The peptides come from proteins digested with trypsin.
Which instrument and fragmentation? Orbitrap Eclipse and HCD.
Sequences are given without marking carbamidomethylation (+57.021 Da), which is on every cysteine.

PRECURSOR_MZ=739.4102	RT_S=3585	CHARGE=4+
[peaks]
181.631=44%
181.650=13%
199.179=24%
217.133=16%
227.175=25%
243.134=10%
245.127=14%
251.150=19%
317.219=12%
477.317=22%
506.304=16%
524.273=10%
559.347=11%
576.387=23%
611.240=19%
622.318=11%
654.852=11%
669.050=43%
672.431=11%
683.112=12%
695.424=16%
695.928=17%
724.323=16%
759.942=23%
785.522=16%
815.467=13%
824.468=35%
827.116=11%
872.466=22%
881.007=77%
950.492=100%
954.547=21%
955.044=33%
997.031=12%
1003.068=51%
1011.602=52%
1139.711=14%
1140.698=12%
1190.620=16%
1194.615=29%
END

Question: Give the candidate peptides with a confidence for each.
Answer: ILIHVGDSDPFLEEHLKPELLLEAVK
Match probability: 99%
Close rivals: none found

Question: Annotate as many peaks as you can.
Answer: 199.179 is a2 | 217.133 is internal-PF-CO | 227.175 is b2 | 243.134 is internal-LE | 245.127 is internal-PF | 251.150 is internal-IH | 317.219 is y3 | 477.317 is b4 | 506.304 is y9^2 | 524.273 is b10^2 | 559.347 is y5 | 576.387 is b5 | 669.050 is y17^3 | 672.431 is y6 | 695.424 is y12^2 | 695.928 is y12^2+i | 759.942 is y13^2 | 785.522 is y7 | 815.467 is y14-H2O^2 | 824.468 is y14^2 | 872.466 is y23^3 | 881.007 is y15^2 | 950.492 is b9 | 954.547 is y16^2 | 955.044 is y16^2+i | 1003.068 is y17^2 | 1011.602 is y9 | 1139.711 is y10 | 1194.615 is b11

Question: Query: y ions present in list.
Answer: y3, y5, y6, y7, y9, y10, y12, y13, y14, y15, y16, y17 and y23.

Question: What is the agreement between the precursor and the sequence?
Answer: The theoretical value, m/z 739.4114, yields a relative error of -1.6 ppm.

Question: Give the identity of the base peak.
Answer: The peak at m/z 950.492 belongs to b9, i.e. the first 9 residues (ILIHVGDSD), charge 1+.

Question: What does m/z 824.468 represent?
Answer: The ion observed at m/z 824.468 is y14^2. It represents the last 14 residues (EEHLKPELLLEAVK), charge 2+.